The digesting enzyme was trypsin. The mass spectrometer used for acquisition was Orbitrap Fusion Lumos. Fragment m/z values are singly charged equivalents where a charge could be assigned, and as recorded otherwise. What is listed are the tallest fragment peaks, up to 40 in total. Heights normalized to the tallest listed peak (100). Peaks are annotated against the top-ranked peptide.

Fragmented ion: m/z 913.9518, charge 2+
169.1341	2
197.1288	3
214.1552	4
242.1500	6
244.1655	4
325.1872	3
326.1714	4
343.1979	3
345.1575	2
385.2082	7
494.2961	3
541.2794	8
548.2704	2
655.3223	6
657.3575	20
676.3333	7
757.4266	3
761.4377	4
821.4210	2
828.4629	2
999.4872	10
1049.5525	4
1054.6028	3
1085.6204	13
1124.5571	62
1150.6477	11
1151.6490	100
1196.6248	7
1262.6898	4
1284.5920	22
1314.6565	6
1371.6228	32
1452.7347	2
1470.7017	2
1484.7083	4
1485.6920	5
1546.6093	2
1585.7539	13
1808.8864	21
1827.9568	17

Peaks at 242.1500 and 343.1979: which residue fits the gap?
The observed gap, 101.0479, agrees with the residue mass of threonine (T), 101.0477.

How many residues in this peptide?
Number of residues: 15.

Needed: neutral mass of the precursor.
Taking the proton mass 1.00728 off the m/z and then multiplying by 2 gives 1825.889 Da.

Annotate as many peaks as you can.
y2: 345.1575
y4: 541.2794
y5: 655.3223
y9: 1124.5571
y10: 1284.5920
y11: 1371.6228
y12: 1484.7083
y13: 1585.7539
b2: 242.1500
b3: 343.1979
b3-H2O: 325.1872
b3-NH3: 326.1714
a2: 214.1552

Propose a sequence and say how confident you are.
QLTLSC[Carbamidomethyl]PLC[Carbamidomethyl]VNPVC[Carbamidomethyl]R[Label:13C(6)15N(4)]
Confidence: firm